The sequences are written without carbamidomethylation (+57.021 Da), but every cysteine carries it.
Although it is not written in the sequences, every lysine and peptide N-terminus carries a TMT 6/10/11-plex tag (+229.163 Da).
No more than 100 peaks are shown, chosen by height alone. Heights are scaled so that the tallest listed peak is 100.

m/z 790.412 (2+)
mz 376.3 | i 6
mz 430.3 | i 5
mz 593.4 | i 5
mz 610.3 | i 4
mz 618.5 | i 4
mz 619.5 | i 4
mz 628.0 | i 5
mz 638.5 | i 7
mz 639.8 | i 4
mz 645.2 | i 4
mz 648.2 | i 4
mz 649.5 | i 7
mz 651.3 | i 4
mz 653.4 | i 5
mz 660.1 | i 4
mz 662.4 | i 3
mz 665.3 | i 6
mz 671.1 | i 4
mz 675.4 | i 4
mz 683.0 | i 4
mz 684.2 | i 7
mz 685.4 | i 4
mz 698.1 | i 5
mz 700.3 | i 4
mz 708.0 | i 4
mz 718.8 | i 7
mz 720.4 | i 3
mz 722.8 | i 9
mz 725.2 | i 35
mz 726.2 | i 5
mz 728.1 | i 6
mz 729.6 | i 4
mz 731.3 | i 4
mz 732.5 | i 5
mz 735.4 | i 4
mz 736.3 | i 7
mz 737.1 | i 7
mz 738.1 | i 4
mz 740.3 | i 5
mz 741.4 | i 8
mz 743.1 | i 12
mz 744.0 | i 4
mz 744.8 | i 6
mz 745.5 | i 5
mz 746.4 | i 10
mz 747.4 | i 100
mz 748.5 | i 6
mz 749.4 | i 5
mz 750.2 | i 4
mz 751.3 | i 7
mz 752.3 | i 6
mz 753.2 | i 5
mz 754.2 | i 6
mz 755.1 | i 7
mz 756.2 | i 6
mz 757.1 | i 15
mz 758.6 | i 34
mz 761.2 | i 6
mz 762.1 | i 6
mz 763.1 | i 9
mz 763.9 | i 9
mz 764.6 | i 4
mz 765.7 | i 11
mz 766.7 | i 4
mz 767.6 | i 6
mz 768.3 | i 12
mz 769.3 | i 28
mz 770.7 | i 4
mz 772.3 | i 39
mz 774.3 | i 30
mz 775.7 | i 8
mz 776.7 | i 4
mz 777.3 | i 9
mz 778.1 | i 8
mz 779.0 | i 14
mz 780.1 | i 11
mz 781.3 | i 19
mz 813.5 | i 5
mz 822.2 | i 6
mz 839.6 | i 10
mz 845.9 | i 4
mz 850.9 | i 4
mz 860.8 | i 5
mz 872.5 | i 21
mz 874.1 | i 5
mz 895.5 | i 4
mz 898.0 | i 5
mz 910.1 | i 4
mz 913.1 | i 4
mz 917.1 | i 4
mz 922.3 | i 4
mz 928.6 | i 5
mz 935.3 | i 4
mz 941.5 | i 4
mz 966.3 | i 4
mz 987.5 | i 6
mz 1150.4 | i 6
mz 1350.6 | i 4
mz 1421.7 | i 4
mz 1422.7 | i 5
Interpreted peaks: y4 at 645.2, y5 at 758.6, y7 at 987.5, y8 at 1150.4, b2 at 430.3, b3 at 593.4, y5-NH3 at 741.4, prec-H2O(2+) at 781.3
Suggested sequence: SLYTQLCFYR (90%)
Calculated monoisotopic mass: 1578.8067 Da; Explained intensity: 10%; Bond coverage: 4 of 9; Protein's organism: Homo sapiens

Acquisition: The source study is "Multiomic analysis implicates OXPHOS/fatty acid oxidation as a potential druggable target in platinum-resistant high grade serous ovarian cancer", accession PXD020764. The specimen is from Homo sapiens. The sample: material: cells; health: high grade serous ovarian cancer; extract: acetyl-lysine peptide enrichment (acetylome); multiplexed conditions: cell line pairs (platinum-sensitive and resistant), carboplatin 8 h, 24 h or vehicle, plus bridge channel. The digest was prepared with trypsin. Fragment spectra were generated by CID and measured on Orbitrap Fusion. Low-resolution MS/MS; allow 0.5 m/z on fragment masses.